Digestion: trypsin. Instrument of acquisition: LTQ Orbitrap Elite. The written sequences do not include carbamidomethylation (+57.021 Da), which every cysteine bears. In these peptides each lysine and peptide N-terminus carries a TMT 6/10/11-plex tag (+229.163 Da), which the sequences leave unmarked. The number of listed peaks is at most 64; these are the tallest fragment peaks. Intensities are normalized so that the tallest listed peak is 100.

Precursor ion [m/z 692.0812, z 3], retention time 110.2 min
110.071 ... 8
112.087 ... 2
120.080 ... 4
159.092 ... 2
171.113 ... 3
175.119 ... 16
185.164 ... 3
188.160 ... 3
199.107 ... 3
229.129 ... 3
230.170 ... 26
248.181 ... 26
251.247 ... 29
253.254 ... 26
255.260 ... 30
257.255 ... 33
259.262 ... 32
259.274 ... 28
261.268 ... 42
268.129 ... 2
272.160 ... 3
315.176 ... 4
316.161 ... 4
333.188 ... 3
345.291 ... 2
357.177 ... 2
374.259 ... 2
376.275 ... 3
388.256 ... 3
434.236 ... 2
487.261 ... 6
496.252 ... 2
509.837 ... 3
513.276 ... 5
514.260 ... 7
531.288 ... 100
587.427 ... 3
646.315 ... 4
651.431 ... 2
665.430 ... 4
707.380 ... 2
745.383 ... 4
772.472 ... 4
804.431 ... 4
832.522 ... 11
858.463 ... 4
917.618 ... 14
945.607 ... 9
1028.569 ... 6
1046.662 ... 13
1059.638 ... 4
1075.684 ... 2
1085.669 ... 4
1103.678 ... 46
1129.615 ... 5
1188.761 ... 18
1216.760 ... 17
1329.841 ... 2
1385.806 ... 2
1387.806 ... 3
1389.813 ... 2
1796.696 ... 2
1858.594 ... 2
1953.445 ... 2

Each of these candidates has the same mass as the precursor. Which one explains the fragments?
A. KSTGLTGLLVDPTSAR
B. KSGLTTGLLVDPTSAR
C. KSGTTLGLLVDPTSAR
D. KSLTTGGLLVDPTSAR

A, which is KSTGLTGLLVDPTSAR. Matching the b and y ions to the spectrum gives 19 for A, 17 for B, 16 for C and 15 for D.

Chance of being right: 99%
Labelled peaks: [(112.087, "imm R-NH3"), (171.113, "internal GL"), (175.119, "y1"), (199.107, "internal PT"), (229.129, "y2-NH3"), (230.170, "tag ion"), (272.160, "internal TGL"), (315.176, "y3-H2O"), (316.161, "y3-NH3"), (333.188, "y3"), (357.177, "internal PTSA"), (388.256, "b3(2+)"), (434.236, "y4"), (513.276, "y5-H2O"), (514.260, "y5-NH3"), (531.288, "y5"), (587.427, "b1"), (646.315, "y6"), (665.430, "b9(2+)"), (745.383, "y7"), (772.472, "b11(2+)"), (832.522, "b4"), (858.463, "y8"), (917.618, "a5"), (945.607, "b5"), (1028.569, "y10"), (1046.662, "b6"), (1075.684, "a7"), (1085.669, "b7-H2O"), (1103.678, "b7"), (1129.615, "y11"), (1188.761, "a8"), (1216.760, "b8"), (1329.841, "b9")]